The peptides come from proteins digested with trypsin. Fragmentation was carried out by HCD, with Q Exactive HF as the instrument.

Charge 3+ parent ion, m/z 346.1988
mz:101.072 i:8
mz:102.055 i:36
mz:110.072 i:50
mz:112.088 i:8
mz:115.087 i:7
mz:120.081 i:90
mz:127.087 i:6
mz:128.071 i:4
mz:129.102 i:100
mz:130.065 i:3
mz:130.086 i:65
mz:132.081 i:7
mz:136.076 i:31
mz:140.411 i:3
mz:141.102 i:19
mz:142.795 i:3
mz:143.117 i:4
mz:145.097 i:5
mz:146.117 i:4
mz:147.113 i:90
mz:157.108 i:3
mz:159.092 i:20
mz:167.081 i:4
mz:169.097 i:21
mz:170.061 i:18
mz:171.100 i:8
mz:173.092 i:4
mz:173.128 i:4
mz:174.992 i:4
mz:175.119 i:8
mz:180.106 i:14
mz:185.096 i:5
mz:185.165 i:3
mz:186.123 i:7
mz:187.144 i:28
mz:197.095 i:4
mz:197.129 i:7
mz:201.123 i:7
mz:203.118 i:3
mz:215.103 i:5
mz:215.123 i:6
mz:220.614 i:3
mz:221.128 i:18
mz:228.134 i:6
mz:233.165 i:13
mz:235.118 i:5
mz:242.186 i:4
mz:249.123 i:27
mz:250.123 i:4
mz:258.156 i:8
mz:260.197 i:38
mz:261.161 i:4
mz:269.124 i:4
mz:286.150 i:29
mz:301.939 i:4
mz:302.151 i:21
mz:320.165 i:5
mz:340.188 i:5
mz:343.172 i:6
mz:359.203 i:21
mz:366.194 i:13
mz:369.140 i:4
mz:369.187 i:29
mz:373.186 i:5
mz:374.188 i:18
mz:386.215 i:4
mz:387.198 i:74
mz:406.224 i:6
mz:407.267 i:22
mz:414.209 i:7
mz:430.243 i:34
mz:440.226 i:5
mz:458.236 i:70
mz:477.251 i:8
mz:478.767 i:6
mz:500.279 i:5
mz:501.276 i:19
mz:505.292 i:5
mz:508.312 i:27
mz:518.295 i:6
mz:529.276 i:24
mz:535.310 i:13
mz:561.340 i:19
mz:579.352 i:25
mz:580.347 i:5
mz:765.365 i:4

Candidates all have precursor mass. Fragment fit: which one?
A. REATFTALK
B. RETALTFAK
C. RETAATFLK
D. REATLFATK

Answer: C

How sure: 99%
What each peak is: 147.113: y(1), 260.197: y(2), 407.267: y(3), 508.312: y(4), 579.352: y(5), 286.150: b(2), 387.198: b(3), 458.236: b(4), 529.276: b(5), 129.102: y(1)-H2O, 130.086: y(1)-NH3, 242.186: y(2)-H2O, 561.340: y(5)-H2O, 269.124: b(2)-NH3, 369.187: b(3)-H2O, 185.096: b(3)-H2O²⁺, 440.226: b(4)-H2O, 220.614: b(4)-H2O²⁺, 258.156: a(2), 359.203: a(3), 430.243: a(4), 501.276: a(5), 145.097: internal TA-CO, 173.092: internal TA, 221.128: internal TF-CO, 233.165: internal FL-CO, 249.123: internal TF, 261.161: internal FL, 102.055: immonium E, 112.088: immonium R-NH3, 120.081: immonium F